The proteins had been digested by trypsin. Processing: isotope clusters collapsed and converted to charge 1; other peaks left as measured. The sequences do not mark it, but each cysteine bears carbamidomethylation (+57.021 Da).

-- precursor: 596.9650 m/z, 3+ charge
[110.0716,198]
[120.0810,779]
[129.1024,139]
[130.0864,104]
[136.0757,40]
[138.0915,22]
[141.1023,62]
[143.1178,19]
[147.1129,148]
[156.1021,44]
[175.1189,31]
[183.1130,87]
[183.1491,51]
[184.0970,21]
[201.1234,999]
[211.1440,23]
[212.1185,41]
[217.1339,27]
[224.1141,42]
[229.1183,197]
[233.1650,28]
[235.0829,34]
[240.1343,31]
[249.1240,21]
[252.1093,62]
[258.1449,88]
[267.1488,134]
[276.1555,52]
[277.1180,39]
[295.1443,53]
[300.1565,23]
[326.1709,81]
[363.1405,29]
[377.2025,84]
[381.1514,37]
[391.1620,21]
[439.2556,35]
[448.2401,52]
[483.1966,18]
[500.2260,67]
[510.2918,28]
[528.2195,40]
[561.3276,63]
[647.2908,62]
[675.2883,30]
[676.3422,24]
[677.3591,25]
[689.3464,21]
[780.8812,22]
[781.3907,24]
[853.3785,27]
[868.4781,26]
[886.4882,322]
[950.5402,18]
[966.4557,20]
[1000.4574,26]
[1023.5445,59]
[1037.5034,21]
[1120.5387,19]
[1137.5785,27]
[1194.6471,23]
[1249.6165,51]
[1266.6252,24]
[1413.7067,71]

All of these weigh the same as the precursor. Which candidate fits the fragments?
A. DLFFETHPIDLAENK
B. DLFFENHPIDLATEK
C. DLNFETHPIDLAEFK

It is B, DLFFENHPIDLATEK.

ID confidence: very strong, 99%
Assignments: 110.0716 (immonium H), 120.0810 (immonium F), 129.1024 (y1-H2O), 130.0864 (y1-NH3), 147.1129 (y1), 183.1491 (int(PI-CO)), 201.1234 (a2), 211.1440 (int(PI)), 224.1141 (int(NH-CO)), 229.1183 (b2), 249.1240 (int(FE-CO)), 252.1093 (int(NH)), 258.1449 (y2-H2O), 267.1488 (int(FF-CO)), 276.1555 (y2), 277.1180 (int(FE)), 295.1443 (int(FF)), 300.1565 (int(DLA)), 326.1709 (int(PID)), 363.1405 (int(ENH-H2O)), 377.2025 (y3), 381.1514 (int(ENH)), 391.1620 (int(FEN)), 439.2556 (int(PIDL)), 448.2401 (y4), 510.2918 (int(PIDLA)), 528.2195 (int(FENH)), 561.3276 (y5), 676.3422 (y6), 780.8812 (y13 2+), 868.4781 (y8-H2O), 886.4882 (y8), 1000.4574 (b8), 1023.5445 (y9), 1137.5785 (y10), 1249.6165 (y11-NH3), 1266.6252 (y11), 1413.7067 (y12)